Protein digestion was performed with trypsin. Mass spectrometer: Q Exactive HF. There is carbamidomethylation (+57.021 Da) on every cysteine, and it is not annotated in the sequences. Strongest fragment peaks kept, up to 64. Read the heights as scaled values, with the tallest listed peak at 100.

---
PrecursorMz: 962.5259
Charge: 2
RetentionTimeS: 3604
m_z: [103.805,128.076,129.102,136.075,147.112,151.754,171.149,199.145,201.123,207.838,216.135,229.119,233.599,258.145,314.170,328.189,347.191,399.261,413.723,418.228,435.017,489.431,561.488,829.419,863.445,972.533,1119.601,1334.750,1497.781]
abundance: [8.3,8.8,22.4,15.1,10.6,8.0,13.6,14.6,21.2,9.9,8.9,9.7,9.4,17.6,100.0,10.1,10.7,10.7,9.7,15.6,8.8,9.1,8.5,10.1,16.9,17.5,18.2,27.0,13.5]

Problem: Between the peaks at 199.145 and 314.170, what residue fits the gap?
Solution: Observed difference: 115.025. Matching residue: aspartate (D). Residue mass: 115.027.

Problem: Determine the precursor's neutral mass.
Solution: 1923.037 Da. Working: subtract the proton mass 1.00728 from the m/z, then multiply by 2.

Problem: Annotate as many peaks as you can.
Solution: y1 +K (147.11), y3 +AE (347.19), y4 +A (418.23), y9 (972.53), y10 +F (1119.60), y13 +YSK (1497.78), y15^2+ +DI (863.45), b2 +VV (199.15), b3 +D (314.17), y1-H2O (129.10), y2-H2O (258.15), a2 (171.15), int DI-CO (201.12), int SK (216.14), int DI (229.12), immonium Y (136.08)

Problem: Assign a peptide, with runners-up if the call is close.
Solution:
1) VVDIYSKFDVINLAAEK 0.99